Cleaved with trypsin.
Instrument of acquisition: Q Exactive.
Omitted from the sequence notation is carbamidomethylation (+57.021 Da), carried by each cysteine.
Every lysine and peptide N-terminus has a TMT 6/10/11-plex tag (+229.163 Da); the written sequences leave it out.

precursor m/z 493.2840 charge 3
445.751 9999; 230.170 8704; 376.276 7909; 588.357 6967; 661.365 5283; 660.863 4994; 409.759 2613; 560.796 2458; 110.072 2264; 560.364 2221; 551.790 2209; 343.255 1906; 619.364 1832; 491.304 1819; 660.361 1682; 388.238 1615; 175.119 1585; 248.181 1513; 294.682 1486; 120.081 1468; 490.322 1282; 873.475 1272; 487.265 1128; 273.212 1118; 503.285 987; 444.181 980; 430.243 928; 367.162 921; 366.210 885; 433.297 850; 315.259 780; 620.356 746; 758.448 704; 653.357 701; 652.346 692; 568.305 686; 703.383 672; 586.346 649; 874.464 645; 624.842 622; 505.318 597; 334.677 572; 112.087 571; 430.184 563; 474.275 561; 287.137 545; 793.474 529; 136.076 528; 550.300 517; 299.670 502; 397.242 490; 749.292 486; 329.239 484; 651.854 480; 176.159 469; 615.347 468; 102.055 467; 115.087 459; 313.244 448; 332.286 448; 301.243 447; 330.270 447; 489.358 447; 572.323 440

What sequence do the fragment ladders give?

Given a precursor m/z of 493.2840 and a charge of 3+, the neutral mass equals 1476.830 Da.

y series read C-terminus first; origin at water plus a proton (19.018):
y1 376.276: +357.258 = K(+229.16)
y2 491.304: +115.028 = D
y3 588.357: +97.053 = P
y4 703.383: +115.026 = D
Beyond the last y ion, up to the whole peptide (MH+): 774.45 = an unresolved gap

Series: b; read from: N-terminus; start: a proton (1.007):
b1 343.255: +342.248 = L/I with the terminal +229.16
b2 490.322: +147.067 = F
b3 619.364: +129.042 = E

Between the cleavages of b 619.364 and y 703.383, by the precursor mass: 156.10 = R

Matched peptide: LFERDPDK. Calculated mass: 1476.834 Da. The ladders do not distinguish L from I.

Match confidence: high
Identified fragments:
102.06 imm(E)
112.09 imm(R-NH3)
120.08 imm(F)
230.17 intact tag
294.68 y3 2+
315.26 a1
343.26 b1
376.28 y1
388.24 b4 2+
430.24 y5 2+
445.75 b5 2+
474.28 y2-NH3
490.32 b2
491.30 y2
551.79 b7 2+
568.31 y7 2+
588.36 y3
619.36 b3
703.38 y4
758.45 b4-NH3
873.48 b5-NH3